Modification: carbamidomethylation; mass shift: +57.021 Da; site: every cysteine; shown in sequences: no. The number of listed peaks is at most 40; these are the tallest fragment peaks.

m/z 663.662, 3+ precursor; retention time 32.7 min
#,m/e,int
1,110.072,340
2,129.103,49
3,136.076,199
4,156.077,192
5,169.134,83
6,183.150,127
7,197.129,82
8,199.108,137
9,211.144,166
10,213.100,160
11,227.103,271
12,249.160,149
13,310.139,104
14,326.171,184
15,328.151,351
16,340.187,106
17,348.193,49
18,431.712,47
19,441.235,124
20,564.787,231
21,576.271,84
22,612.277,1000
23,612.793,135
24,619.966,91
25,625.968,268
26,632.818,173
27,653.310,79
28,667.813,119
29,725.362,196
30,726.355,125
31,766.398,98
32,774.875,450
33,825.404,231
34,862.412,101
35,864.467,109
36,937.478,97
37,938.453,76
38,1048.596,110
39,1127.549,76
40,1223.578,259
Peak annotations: {"612.28": "y6+", "774.88": "y14++", "328.15": "int. PET", "110.07": "immonium H", "227.10": "int. PE", "625.97": "y17+++", "1223.58": "y11+", "825.40": "y15++", "136.08": "immonium Y", "725.36": "y7+", "156.08": "y1+", "326.17": "int. PVE", "632.82": "b11++", "211.14": "b2+", "213.10": "y2+", "199.11": "int. TP", "183.15": "a2+", "726.36": "y13++", "441.24": "b4+", "667.81": "y12-H2O++", "340.19": "b3+", "310.14": "int. PET-H2O", "862.41": "y8+", "766.40": "b7+", "169.13": "int. PV-CO", "197.13": "int. PV", "653.31": "int. PETPVE", "1127.55": "b10+", "938.45": "y17++", "431.71": "y8++"}
Call: LPETPVEPTYHLPSSQGH
Confidence in the match: secure, 99%
Competing matches: none
Modified residues: none
Explained intensity: 84%
Bonds covered: 11 of 17
Protein: Uncharacterized protein C8orf58 (C8orf58, Q8NAV2)
Taxon: Homo sapiens
Order not fixed by the main ion series: V6-E7, P8-Y10, P13-Q16

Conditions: The origin of the sample is Homo sapiens. Fragmentation = HCD.